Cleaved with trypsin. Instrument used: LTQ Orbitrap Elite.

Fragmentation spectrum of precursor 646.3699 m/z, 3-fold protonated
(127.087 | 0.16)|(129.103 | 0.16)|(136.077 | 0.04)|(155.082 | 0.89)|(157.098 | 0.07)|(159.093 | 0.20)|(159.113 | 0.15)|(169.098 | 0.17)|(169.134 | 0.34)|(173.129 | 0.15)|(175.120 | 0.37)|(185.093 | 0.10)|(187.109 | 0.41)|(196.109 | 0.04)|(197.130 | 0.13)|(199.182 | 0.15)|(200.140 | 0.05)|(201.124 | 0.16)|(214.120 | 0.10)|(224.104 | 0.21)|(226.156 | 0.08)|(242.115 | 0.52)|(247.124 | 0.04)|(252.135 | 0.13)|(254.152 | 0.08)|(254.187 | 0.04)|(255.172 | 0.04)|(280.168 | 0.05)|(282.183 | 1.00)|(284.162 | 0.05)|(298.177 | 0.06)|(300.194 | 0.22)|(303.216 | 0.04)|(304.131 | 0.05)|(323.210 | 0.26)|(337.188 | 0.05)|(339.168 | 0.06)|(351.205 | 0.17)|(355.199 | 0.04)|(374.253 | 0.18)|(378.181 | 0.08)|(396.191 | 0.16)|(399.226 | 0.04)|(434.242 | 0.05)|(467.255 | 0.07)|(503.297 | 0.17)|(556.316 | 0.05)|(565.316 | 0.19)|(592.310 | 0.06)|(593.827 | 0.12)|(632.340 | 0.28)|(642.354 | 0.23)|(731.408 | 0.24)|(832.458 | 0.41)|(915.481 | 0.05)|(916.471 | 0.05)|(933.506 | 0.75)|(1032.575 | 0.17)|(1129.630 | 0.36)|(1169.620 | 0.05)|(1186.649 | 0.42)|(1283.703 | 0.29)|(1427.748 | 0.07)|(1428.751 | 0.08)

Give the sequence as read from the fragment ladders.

A neutral mass of 1936.088 Da follows from the precursor at m/z 646.3699 with charge 3+.

y ions in order from the C-terminus, measured from water plus a proton (19.018):
y1 175.120: +156.102 = R
y2 303.216: +128.096 = K
y3 374.253: +71.037 = A
y4 503.297: +129.044 = E
y5 632.340: +129.043 = E
y6 731.408: +99.068 = V
y7 832.458: +101.050 = T
y8 933.506: +101.048 = T
y9 1032.575: +99.069 = V
y10 1129.630: +97.055 = P
y11 1186.649: +57.019 = G
y12 1283.703: +97.054 = P
y14 1427.748: +144.045 = tentatively G + S, order unknown
Gap between the last y ion and the whole peptide (MH+): 509.35 = an unread stretch

Stepping through the b ions from the N-terminus, beginning from a proton (1.007):
b2 187.109: +186.102 = tentatively S + V, order unknown
b3 300.194: +113.085 = L/I

The complement of y 1427.748 lies 210.16 from b 300.194: an unread stretch

Sequence with mass gaps: [186.102 Da]L[210.16 Da][144.045 Da]PGPVTTVEEAKR. Any L could be I.

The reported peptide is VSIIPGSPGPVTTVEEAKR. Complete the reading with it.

- VS: calculated 186.100, observed 186.102
- IP: calculated 210.137, observed 210.16
- GS: calculated 144.053, observed 144.045
Calculated mass 1936.063 Da; observed 1936.088 Da.

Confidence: high, 99%
Annotated peaks: 282.183 -> b3-H2O, 155.082 -> internal PG, 933.506 -> y8, 242.115 -> internal PGS, 1186.649 -> y11, 832.458 -> y7, 187.109 -> b2, 175.120 -> y1, 1129.630 -> y10, 169.134 -> internal PV-CO, 1283.703 -> y12, 632.340 -> y5, 731.408 -> y6, 642.354 -> y12 2+, 300.194 -> b3, 224.104 -> internal PGS-H2O, 565.316 -> y10 2+, 374.253 -> y3, 503.297 -> y4, 169.098 -> b2-H2O, 351.205 -> internal PGPV, 1032.575 -> y9, 396.191 -> internal PGSPG, 127.087 -> internal PG-CO, 201.124 -> internal SI, 159.113 -> a2, 173.129 -> internal SI-CO, 252.135 -> internal PGP, 197.130 -> internal PV, 593.827 -> y11 2+, 185.093 -> internal SP, 254.152 -> internal GPV, 1428.751 -> y14 iso1, 1427.748 -> y14, 467.255 -> y8 2+, 157.098 -> internal SP-CO, 298.177 -> internal PVT, 339.168 -> internal PGSP, 280.168 -> internal PVT-H2O, 556.316 -> y10-H2O 2+, 916.471 -> y8-NH3, 1169.620 -> y11-NH3, 200.140 -> internal AK, 303.216 -> y2, 355.199 -> internal IPGS, 399.226 -> internal PVTT